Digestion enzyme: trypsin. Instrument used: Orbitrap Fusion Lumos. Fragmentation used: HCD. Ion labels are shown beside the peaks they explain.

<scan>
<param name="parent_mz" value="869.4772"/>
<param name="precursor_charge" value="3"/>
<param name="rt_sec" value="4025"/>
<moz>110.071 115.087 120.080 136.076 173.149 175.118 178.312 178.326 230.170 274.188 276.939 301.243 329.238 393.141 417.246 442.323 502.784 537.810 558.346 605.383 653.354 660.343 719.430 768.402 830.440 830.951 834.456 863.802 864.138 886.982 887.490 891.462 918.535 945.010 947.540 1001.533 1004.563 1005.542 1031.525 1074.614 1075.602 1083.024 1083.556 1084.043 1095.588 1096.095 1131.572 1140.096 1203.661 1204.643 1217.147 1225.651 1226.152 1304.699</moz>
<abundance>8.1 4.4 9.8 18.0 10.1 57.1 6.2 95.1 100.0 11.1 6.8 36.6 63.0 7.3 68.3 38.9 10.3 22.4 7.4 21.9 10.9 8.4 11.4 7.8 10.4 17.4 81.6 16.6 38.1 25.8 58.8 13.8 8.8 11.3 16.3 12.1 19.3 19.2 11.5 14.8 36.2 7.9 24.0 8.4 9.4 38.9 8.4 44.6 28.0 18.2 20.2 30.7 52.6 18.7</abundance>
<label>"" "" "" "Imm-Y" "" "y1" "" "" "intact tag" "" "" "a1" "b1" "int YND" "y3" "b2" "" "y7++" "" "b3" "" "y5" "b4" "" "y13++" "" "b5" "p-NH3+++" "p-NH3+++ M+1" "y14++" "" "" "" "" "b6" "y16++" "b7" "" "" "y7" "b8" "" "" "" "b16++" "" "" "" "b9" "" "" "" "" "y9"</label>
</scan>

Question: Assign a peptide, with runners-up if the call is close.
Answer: [TMT6plex]-VLYNDLGAQVTEGK[TMT6plex]QDLER (prob. 99%)

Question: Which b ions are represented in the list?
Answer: b1, b2, b3, b4, b5, b6, b7, b8, b9 and b16.

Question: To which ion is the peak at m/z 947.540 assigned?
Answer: Peak m/z 947.540 -> b6: the first 6 residues (VLYNDL), charge 1+.